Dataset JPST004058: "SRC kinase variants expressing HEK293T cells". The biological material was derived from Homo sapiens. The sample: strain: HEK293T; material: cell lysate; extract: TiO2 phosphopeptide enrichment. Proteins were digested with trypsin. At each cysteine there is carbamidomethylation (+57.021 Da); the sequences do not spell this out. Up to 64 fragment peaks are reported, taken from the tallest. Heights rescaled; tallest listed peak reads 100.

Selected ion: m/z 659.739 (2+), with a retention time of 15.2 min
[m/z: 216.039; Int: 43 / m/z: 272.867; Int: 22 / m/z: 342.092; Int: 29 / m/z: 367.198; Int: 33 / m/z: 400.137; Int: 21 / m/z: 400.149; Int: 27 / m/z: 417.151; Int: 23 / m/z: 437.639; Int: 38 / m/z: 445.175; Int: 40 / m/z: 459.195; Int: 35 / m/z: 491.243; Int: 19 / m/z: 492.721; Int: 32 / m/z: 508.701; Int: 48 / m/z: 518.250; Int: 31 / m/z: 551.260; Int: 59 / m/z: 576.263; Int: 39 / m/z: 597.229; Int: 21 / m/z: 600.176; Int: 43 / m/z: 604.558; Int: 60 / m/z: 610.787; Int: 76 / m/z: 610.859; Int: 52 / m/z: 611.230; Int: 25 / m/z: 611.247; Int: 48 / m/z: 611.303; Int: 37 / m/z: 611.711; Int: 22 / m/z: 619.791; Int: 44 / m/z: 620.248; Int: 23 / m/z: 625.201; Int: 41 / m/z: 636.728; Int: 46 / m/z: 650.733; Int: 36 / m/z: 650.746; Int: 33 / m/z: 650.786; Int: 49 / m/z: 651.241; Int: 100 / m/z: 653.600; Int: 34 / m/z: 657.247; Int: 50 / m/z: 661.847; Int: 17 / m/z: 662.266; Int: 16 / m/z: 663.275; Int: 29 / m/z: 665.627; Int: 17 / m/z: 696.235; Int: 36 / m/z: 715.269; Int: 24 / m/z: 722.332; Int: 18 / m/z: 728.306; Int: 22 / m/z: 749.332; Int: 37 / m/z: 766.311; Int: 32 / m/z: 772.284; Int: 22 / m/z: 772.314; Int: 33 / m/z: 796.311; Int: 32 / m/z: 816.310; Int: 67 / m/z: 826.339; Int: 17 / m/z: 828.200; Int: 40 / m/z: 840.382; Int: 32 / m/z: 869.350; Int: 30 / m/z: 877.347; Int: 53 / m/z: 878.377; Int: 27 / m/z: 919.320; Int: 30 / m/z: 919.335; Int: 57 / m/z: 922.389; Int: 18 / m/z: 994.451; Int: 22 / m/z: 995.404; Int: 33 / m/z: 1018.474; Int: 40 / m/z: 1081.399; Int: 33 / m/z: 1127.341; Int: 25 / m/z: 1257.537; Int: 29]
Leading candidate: Y(ph)RPSMEGY(ph)R - 0.80 / Y(ph)RPS(ph)MEGYR - 0.05
These differ only in where the modification sits.
Organism: Homo sapiens
Matched peaks (first sequence): 919.335: y(7)+ | 400.137: b(2)+ | 715.269: b(5)+ | 1127.341: b(8)-NH3+ | 216.039: a(1)+ | 650.733: p-H2O++